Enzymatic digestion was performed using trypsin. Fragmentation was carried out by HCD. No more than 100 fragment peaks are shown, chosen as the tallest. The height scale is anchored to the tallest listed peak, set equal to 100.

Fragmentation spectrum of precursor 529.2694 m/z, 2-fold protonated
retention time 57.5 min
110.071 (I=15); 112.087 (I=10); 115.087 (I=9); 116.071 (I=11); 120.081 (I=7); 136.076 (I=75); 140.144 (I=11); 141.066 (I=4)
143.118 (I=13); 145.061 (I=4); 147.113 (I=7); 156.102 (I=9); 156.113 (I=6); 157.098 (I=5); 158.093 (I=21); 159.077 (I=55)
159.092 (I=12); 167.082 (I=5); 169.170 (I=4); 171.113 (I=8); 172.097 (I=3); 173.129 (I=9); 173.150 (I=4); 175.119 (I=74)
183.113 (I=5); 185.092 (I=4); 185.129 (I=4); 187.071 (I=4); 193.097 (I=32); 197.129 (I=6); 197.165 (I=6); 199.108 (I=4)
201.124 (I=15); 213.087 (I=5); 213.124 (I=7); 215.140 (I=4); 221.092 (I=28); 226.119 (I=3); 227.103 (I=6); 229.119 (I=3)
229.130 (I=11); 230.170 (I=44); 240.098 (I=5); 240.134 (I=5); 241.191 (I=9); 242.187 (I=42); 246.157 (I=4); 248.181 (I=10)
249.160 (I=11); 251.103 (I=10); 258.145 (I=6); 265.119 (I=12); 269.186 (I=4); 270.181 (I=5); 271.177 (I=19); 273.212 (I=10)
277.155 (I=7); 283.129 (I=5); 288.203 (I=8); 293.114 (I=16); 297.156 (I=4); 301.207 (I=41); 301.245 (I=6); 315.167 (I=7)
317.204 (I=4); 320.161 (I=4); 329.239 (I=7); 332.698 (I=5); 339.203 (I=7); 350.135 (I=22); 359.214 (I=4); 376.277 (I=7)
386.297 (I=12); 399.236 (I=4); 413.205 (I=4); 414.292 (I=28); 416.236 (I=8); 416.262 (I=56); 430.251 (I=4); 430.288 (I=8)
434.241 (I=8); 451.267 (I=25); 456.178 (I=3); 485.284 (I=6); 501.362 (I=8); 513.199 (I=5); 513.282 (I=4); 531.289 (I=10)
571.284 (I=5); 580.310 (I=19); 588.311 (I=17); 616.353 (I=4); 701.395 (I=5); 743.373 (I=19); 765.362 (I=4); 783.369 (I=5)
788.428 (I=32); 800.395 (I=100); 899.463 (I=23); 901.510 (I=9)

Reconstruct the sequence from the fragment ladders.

The precursor sits at m/z 529.2694 with charge 2+, so the neutral mass is 1056.524 Da.

With water plus a proton (19.018) as the starting point, the y ladder from the C-terminus reads:
y1 175.119: +156.101 = R
y2 288.203: +113.084 = L/I
y3 451.267: +163.064 = Y
y4 580.310: +129.043 = E
y5 743.373: +163.063 = Y
y6 800.395: +57.022 = G
y7 899.463: +99.068 = V
From the final y ion to the whole peptide (MH+): 158.07 = a gap that could be A + S, or G + T

b ladder (N-terminus first), start = proton (1.007):
b2 159.077: +158.070 = a gap that could be A + S, or G + T
b3 258.145: +99.068 = V
b4 315.167: +57.022 = G

That gives {158.070}VGYEYLR; these steps do not settle the rest. L stands for leucine or isoleucine, which have the same mass.

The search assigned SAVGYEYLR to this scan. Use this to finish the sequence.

- SA: calculated 158.069, observed 158.070
Whole peptide: calculated 1056.524 Da, measured 1056.524.

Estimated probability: 99%
Fragment annotation:
ion	m/z
y1	175.119
y2	288.203
y3	451.267
y4	580.310
y5	743.373
y6	800.395
y7	899.463
b2	159.077
b3	258.145
b4	315.167
y1-NH3	158.093
y2-NH3	271.177
y3-NH3	434.241
y6-NH3	783.369
b2-H2O	141.066
b3-H2O	240.134
b4-H2O	297.156
internal VGY	320.161
internal GYE	350.135
internal YEY	456.178
internal GYEY	513.199
R-NH3 immonium	112.087
Y immonium	136.076